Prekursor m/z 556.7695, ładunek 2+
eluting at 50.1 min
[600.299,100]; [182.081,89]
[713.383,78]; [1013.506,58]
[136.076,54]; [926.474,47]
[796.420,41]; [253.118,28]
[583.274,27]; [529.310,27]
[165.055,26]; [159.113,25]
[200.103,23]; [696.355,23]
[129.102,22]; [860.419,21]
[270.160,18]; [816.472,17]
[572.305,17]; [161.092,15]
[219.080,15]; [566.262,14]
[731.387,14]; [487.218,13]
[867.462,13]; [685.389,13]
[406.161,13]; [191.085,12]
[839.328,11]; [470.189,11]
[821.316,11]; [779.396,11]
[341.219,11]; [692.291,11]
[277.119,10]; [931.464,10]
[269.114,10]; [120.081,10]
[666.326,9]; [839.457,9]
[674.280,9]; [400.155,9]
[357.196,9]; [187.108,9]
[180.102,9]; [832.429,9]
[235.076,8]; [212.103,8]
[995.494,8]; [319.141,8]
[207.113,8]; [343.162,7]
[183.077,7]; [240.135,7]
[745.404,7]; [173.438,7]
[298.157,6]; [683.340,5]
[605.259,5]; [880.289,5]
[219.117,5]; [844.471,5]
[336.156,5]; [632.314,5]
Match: KEDNLLM[+15.9949]AY 0.99
Modifications: oxidation on M7; Error: +2.2 ppm; Bonds covered: 5 of 8; From protein: 26S proteasome non-ATPase regulatory subunit 1 (PSMD1, Q99460); Location: 238-246; Neutral mass: 1111.524 Da; Order not shown by the fragments: K1-N4
Labelled peaks: 182.081 y1, 253.118 y2, 400.155 y3, 487.218 b4, 600.299 b5, 713.383 b6, 357.196 b6^2+, 860.419 b7, 931.464 b8, 336.156 y3-CH4SO, 240.135 b2-H2O, 470.189 b4-NH3, 583.274 b5-NH3, 696.355 b6-NH3, 796.420 b7-CH4SO, 867.462 b8-CH4SO, 572.305 a5, 685.389 a6, 832.429 a7, 191.085 internal M[+15.9949]A-CO, 219.080 internal M[+15.9949]A, 341.219 internal NLL, 343.162 internal DNL, 136.076 imm. Y

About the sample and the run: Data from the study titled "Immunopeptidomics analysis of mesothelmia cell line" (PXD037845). organism=Homo sapiens. The spectra come from peptides that were not subjected to protease digestion. Instrument | Orbitrap Fusion.